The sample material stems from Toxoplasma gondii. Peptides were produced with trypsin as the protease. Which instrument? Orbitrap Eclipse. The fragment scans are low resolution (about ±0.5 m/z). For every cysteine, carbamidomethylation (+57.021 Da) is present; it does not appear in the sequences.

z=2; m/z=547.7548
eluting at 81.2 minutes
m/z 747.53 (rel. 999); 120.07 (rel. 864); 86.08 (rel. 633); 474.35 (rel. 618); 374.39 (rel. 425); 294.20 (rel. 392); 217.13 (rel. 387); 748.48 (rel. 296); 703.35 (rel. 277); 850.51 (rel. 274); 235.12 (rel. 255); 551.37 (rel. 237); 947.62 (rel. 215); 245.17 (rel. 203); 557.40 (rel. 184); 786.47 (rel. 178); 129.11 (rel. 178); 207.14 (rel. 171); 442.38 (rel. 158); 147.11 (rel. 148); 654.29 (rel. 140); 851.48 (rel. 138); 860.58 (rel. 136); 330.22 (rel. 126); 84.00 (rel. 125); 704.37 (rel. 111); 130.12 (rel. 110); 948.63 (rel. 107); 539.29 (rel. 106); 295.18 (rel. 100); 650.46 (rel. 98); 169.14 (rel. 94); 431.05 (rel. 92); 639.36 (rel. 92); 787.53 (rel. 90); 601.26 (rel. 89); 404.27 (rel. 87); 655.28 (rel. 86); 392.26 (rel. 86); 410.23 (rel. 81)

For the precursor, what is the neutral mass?
1093.495 Da [(m/z − 1.00728) × 2].

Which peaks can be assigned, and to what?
[(147.11, "y(1)"), (294.20, "y(2)"), (703.35, "y(5)"), (850.51, "y(6)"), (474.35, "y(7)²⁺"), (245.17, "b(2)"), (392.26, "b(3)"), (129.11, "y(1)-H2O"), (217.13, "a(2)"), (704.37, "y(5) M+1"), (851.48, "y(6) M+1")]

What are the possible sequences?
FPFFM[Oxidation]DFK
ID confidence: 0.99

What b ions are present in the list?
b2 and b3.

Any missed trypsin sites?
None were missed.

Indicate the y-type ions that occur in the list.
y1, y2, y5, y6 and y7.

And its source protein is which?
Kinesin motor domain-containing protein (TGME49_267370, S8EYX5), residues 2365 to 2372.